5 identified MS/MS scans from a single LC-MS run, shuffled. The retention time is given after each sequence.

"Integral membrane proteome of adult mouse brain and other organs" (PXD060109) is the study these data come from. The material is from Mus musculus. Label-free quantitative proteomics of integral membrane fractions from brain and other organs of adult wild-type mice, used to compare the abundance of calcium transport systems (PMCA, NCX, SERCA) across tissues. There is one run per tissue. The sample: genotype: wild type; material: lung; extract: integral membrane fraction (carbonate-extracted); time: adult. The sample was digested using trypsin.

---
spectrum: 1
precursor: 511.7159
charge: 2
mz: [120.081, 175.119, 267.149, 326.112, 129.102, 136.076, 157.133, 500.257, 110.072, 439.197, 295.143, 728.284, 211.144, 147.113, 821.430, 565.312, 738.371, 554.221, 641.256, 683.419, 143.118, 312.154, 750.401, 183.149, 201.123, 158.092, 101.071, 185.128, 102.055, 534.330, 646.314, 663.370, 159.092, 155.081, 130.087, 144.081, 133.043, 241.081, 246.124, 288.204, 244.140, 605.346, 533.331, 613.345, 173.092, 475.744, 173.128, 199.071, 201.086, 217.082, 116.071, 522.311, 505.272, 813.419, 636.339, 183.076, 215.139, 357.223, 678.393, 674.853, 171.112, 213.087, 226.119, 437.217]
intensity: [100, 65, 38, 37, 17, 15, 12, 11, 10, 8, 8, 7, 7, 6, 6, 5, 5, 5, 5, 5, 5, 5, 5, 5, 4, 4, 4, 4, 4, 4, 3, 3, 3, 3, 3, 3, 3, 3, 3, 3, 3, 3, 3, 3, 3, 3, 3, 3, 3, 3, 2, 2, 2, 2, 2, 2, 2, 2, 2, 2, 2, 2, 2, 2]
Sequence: FFSSDIC(triox)R [90%]
Peak annotations:
- y1, 175.119
- y2, 326.112
- y3, 439.197
- y4, 554.221
- y5, 641.256
- y6, 728.284
- b2, 295.143
- y1-NH3, 158.092
- a2, 267.149
- F immonium, 120.081
Retention time: 72.0 min

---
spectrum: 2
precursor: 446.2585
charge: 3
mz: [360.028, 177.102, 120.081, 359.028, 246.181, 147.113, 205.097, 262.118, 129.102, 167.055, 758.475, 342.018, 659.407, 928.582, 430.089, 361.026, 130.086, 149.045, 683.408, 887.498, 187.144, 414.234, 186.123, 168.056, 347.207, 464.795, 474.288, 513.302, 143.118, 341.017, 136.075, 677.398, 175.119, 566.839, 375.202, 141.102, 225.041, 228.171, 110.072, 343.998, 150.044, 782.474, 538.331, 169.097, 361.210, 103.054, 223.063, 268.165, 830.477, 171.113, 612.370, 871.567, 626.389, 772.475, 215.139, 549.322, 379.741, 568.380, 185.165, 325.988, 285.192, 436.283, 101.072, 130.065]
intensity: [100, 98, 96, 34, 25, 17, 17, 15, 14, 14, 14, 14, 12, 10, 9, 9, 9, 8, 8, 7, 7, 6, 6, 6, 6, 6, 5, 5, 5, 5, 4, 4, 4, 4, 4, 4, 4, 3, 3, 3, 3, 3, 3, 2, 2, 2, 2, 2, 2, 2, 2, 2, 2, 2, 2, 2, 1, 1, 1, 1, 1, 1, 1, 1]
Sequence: GFGFGLVK(cam)LDVK [90%]
Peak annotations:
- y1, 147.113
- y2, 246.181
- y3, 361.210
- y4, 474.288
- y5, 659.407
- y6, 758.475
- y6++, 379.741
- y7, 871.567
- y7++, 436.283
- y8, 928.582
- y8++, 464.795
- y9++, 538.331
- y10++, 566.839
- b2, 205.097
- b3, 262.118
- y1-H2O, 129.102
- y1-NH3, 130.086
- y2-H2O, 228.171
- a2, 177.102
- int. GL-CO, 143.118
- int. GL, 171.113
- int. VK(cam), 285.192
- int. GFGL, 375.202
- int. K(cam)LD, 414.234
- int. VK(cam)LD, 513.302
- F immonium, 120.081
Retention time: 114.7 min

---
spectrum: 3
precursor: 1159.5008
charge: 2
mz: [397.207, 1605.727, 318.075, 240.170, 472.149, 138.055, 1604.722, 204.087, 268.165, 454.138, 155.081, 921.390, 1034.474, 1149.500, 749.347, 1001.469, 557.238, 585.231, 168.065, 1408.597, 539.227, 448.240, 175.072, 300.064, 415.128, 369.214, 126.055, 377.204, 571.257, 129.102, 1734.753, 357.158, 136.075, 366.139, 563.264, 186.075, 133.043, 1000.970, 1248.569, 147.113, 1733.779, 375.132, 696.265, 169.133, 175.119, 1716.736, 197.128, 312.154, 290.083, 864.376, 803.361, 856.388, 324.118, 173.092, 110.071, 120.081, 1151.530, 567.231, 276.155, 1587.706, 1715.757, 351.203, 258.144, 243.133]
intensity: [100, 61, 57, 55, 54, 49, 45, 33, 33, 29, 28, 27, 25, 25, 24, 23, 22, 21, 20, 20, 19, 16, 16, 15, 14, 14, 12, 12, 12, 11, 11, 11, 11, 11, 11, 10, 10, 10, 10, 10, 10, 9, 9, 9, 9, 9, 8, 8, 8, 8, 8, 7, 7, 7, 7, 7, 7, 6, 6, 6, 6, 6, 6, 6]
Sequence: (fo)-EC(cam)PGIEPVC(cam)VDLGDWDATEK [90%]
Peak annotations:
- y1, 147.113
- y2, 276.155
- y3, 377.204
- y4, 448.240
- y5, 563.264
- y6, 749.347
- y7, 864.376
- y8, 921.390
- y9, 1034.474
- y10, 1149.500
- y11, 1248.569
- y12, 1408.597
- y14, 1604.722
- y15, 1733.779
- y18++, 1000.970
- b2, 318.075
- b3, 415.128
- b4, 472.149
- b5, 585.231
- y1-H2O, 129.102
- y2-H2O, 258.144
- y14-NH3, 1587.706
- y15-H2O, 1715.757
- y15-NH3, 1716.736
- b2-H2O, 300.064
- b4-H2O, 454.138
- b5-H2O, 567.231
- b6-H2O, 696.265
- a2, 290.083
- a5, 557.238
- int. PG, 155.081
- int. PV-CO, 169.133
- int. AT, 173.092
- int. PV, 197.128
- int. IE, 243.133
- int. PGI, 268.165
- int. PVC(cam), 357.158
- int. C(cam)VD, 375.132
- int. PGIE, 397.207
- int. PVC(cam)VD, 571.257
- C(cam) immonium, 133.043
- y18++ isotope, 1001.469
- y14 isotope, 1605.727
Retention time: 131.7 min

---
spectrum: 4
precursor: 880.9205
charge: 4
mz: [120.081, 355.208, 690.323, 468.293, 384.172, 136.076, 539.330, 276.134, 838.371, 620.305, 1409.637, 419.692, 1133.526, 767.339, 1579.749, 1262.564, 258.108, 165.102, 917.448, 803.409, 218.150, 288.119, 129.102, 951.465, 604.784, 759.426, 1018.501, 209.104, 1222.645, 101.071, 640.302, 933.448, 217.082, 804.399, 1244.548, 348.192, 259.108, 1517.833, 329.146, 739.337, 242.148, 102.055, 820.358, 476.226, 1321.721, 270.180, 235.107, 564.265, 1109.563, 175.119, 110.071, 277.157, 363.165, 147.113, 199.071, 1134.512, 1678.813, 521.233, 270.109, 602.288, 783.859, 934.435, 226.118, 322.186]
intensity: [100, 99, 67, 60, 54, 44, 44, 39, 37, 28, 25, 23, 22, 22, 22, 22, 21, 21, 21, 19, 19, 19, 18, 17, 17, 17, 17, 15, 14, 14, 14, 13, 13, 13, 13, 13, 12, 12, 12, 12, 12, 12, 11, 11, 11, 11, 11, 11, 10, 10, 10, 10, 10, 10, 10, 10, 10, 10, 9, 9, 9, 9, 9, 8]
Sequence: FQSSAVM(ox)ALQEASEAYLVGLFEDTNLC(triox)AIHAK [90%]
Peak annotations:
- y1, 147.113
- y2, 218.150
- y3, 355.208
- y4, 468.293
- y5, 539.330
- y6, 690.323
- y7, 803.409
- y8, 917.448
- y9, 1018.501
- y10, 1133.526
- y11, 1262.564
- y12, 1409.637
- y14, 1579.749
- y15, 1678.813
- b2, 276.134
- b3, 363.165
- b5, 521.233
- b6, 620.305
- b7, 767.339
- b8, 838.371
- b9, 951.465
- y1-H2O, 129.102
- y11-H2O, 1244.548
- b2-NH3, 259.108
- b6-H2O, 602.288
- b8-H2O, 820.358
- b9-H2O, 933.448
- b9-NH3, 934.435
- int. SE-H2O, 199.071
- int. HA, 209.104
- int. SE, 217.082
- int. AY, 235.107
- int. LQ, 242.148
- int. QE, 258.108
- int. EAS-H2O, 270.109
- int. LVG, 270.180
- int. EAS, 288.119
- int. AIH, 322.186
- int. QEA, 329.146
- int. AYL, 348.192
- Q immonium, 101.071
- E immonium, 102.055
- H immonium, 110.071
- F immonium, 120.081
- Y immonium, 136.076
Retention time: 145.6 min

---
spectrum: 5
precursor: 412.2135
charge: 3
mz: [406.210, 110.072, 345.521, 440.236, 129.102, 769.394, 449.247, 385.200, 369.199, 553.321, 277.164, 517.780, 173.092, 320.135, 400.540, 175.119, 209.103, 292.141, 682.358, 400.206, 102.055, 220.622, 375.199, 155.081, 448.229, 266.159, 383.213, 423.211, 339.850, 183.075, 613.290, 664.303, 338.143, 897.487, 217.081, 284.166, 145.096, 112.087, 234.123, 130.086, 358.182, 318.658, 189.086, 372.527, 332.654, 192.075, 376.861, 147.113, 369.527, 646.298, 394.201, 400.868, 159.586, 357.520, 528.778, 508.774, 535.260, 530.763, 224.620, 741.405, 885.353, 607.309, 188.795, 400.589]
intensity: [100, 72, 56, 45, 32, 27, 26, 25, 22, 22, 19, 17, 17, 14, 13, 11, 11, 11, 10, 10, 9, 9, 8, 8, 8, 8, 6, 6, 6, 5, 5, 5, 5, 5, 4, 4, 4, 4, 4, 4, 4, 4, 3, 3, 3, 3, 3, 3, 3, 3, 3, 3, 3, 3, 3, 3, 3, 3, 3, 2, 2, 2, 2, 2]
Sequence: EAHKSEIAH(cam)R [90%]
Peak annotations:
- y1, 175.119
- y2, 369.199
- y3, 440.236
- y3++, 220.622
- y4, 553.321
- y4++, 277.164
- y5, 682.358
- y6, 769.394
- y6++, 385.200
- y7, 897.487
- y7++, 449.247
- y8++, 517.780
- y8+++, 345.521
- b3, 338.143
- b9++, 530.763
- y3-NH3, 423.211
- y8-H2O++, 508.774
- b2-H2O, 183.075
- b3-H2O, 320.135
- b4-H2O, 448.229
- b4-H2O++, 224.620
- b5-H2O, 535.260
- b6-H2O, 664.303
- b6-H2O++, 332.654
- a1, 102.055
- a2, 173.092
- precursor-H2O+++, 406.210
- int. SE-CO, 189.086
- int. AH, 209.103
- int. SE, 217.081
- int. HK, 266.159
- H immonium, 110.072
- R-NH3 immonium, 112.087
Retention time: 9.9 min